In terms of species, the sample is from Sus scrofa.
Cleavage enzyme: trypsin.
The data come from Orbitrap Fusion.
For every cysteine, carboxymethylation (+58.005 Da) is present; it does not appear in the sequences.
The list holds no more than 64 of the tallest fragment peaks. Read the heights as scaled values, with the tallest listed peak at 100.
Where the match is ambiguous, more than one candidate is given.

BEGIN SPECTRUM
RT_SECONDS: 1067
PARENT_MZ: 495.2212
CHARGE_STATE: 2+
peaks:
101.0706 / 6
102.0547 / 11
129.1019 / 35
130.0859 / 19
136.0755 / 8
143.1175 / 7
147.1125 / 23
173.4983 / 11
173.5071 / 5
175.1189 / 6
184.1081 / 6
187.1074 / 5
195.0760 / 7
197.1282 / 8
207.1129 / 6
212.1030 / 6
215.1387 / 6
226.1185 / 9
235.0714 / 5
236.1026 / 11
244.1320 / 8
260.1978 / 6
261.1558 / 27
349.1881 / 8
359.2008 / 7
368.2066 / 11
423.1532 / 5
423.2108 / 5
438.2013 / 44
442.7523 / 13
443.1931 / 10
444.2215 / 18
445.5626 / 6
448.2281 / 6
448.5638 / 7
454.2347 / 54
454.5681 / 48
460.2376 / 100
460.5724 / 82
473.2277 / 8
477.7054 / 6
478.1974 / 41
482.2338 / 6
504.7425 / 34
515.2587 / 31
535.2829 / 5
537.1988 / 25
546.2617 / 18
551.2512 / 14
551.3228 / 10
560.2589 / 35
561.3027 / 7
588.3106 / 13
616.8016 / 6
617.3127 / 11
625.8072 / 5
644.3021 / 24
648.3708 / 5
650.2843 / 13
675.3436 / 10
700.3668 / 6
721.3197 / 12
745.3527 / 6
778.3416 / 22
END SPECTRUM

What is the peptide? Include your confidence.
{"NPGALNCDK": "99%"}

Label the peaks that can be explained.
147.1125: y1
423.1532: y3
537.1988: y4
650.2843: y5
721.3197: y6
778.3416: y7
438.2013: y8++
212.1030: b2
129.1019: y1-H2O
130.0859: y1-NH3
244.1320: y2-H2O
195.0760: b2-NH3
184.1081: a2

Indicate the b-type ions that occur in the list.
b2.